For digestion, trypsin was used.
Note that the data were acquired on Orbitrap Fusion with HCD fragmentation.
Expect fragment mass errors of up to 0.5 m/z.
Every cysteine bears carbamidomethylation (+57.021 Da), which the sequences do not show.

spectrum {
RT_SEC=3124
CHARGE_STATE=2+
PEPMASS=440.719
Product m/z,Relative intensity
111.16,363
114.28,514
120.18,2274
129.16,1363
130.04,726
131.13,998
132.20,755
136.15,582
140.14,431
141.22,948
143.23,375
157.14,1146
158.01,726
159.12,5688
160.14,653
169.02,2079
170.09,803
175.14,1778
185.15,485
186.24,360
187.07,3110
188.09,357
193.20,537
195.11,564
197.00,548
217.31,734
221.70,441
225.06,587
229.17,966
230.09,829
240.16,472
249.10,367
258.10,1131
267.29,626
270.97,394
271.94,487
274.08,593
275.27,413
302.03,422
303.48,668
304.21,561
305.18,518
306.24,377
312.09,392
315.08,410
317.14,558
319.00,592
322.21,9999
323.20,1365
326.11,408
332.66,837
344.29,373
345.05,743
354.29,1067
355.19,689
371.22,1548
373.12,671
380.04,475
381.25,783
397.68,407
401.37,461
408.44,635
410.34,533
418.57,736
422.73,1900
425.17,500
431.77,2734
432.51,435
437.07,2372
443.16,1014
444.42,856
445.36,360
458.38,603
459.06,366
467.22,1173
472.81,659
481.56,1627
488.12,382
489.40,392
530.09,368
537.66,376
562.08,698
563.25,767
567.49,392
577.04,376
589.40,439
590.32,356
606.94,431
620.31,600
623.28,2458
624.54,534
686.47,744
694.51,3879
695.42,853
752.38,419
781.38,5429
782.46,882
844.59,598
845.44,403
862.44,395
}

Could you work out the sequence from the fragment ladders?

The neutral mass is 879.423 Da for the 2+ precursor at m/z 440.719.

y ions in order from the C-terminus, measured from water plus a proton (19.018):
y1 175.14: +156.12 = R
y2 322.21: +147.07 = F
y3 437.07: +114.86 = D
y4 623.28: +186.21 = W
y5 694.51: +71.23 = A
y6 781.38: +86.87 = S
Delta (MH+ - last y): 99.05 = V

b ladder as read from the N-terminus, with a proton (1.007) as the base:
b? 187.07: +186.06 = a gap consistent with W, or A + D, or E + G, or S + V
b? 258.10: +71.03 = A

Result: VSAWDFR, 879.424 Da (calculated).

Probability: 0.99
What each peak is: 175.14 [y1] | 322.21 [y2] | 437.07 [y3] | 623.28 [y4] | 694.51 [y5] | 781.38 [y6] | 187.07 [b2] | 258.10 [b3] | 157.14 [y1-H2O] | 304.21 [y2-H2O] | 169.02 [b2-H2O] | 240.16 [b3-H2O] | 431.77 [p-H2O^2] | 120.18 [F immonium] | 695.42 [y5 iso1] | 782.46 [y6 iso1]